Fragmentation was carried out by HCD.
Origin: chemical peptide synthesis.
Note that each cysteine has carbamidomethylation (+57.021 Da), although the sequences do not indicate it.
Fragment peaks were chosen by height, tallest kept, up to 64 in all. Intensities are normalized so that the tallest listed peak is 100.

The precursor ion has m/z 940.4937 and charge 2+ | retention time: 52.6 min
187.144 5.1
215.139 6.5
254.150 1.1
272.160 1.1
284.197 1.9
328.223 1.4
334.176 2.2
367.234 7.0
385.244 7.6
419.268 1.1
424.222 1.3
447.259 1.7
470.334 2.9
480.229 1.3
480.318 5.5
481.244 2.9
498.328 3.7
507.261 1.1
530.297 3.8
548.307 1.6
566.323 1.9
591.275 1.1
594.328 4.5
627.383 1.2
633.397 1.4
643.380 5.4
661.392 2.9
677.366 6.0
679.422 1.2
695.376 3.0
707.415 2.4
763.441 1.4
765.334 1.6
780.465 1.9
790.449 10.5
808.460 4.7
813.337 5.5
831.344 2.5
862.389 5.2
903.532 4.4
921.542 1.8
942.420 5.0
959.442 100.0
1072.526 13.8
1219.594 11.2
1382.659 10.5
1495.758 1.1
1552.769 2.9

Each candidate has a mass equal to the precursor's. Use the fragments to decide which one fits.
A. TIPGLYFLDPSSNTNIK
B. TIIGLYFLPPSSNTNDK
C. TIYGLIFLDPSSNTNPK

Option: B; peptide: TIIGLYFLPPSSNTNDK. b and y ions with a match: 1 for A, 16 for B and 9 for C.

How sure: 99%
Assigned peaks: 187.144 = a(2), 215.139 = b(2), 284.197 = internal IIG, 328.223 = b(3), 334.176 = internal GLY, 367.234 = b(4)-18, 385.244 = b(4), 424.222 = internal LYF, 447.259 = internal IGLY, 470.334 = a(5), 480.229 = y(9)^2+, 480.318 = b(5)-18, 481.244 = internal GLYF, 498.328 = b(5), 591.275 = y(5), 633.397 = a(6), 643.380 = b(6)-18, 661.392 = b(6), 765.334 = y(7), 780.465 = a(7), 790.449 = b(7)-18, 808.460 = b(7), 862.389 = y(8), 903.532 = b(8)-18, 921.542 = b(8), 942.420 = y(9)-17, 959.442 = y(9), 1072.526 = y(10), 1219.594 = y(11), 1382.659 = y(12), 1552.769 = y(14)